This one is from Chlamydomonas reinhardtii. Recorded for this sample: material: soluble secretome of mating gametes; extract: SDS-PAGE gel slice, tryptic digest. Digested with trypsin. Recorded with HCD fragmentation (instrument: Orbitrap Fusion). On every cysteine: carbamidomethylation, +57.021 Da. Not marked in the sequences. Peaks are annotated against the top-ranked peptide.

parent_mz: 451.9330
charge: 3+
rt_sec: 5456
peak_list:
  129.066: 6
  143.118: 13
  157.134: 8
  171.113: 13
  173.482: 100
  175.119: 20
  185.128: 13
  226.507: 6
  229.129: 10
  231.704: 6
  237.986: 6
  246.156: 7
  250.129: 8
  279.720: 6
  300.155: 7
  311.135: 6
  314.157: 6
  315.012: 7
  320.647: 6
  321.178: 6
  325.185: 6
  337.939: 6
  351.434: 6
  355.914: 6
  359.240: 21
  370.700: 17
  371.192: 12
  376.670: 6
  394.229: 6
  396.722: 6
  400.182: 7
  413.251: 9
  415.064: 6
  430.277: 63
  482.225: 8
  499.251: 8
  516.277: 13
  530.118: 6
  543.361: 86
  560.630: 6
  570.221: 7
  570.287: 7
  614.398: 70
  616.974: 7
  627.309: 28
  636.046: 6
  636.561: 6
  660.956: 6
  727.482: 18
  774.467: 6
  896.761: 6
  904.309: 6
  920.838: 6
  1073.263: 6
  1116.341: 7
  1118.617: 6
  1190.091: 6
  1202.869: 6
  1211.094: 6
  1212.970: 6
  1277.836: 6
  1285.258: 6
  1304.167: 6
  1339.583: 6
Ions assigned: 175.12 [y1], 246.16 [y2], 359.24 [y3], 430.28 [y4], 543.36 [y5], 614.40 [y6], 727.48 [y7], 171.11 [b2], 300.16 [b3], 371.19 [b4], 499.25 [b5], 627.31 [b6], 229.13 [y2-NH3], 413.25 [y4-NH3], 482.23 [b5-NH3], 143.12 [a2], 157.13 [int. LA-CO], 185.13 [int. LA], 400.18 [int. AEAQ]
Candidate sequences: {"VAEAQQLALALAR": "99%"}
Modified residues: none
Molecular formula: C59H104N18O18
Calculated monoisotopic mass: 1352.7776 Da
Share of listed intensity explained: 52%
Protein: fructose-bisphosphate aldolase (CHLRE_02g093450v5, A8I9H5)
Organism: Chlamydomonas reinhardtii
Order not fixed by the main ion series: V1-A2